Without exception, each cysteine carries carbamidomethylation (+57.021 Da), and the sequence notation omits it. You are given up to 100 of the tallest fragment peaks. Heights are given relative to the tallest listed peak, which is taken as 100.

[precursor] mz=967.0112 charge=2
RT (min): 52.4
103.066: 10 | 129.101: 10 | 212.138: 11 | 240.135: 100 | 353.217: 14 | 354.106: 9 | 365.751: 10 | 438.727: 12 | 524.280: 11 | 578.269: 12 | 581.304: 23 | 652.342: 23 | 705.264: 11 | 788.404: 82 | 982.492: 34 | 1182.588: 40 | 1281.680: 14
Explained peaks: a2 (212.138), b2 (240.135), b3 (353.217), b5 (524.280), y6 (578.269), b6 (581.304), b7 (652.342), y8 (788.404), y10 (982.492), y12 (1182.588), y13 (1281.680)
Possible sequences:
1) [+26.0157]-VNINGGAVSLGHPIGMSGAR - 40%
2) none of these - 60%
Measured neutral mass: 1932.008 Da

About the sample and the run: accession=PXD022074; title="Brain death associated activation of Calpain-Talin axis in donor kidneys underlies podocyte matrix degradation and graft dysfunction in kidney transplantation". Sample from Homo sapiens. Sample details: run type: fraction series; material: kidney cortex biopsy, pooled; fraction: gel slice 15. Digestion was done with trypsin. MS used: Q Exactive HF.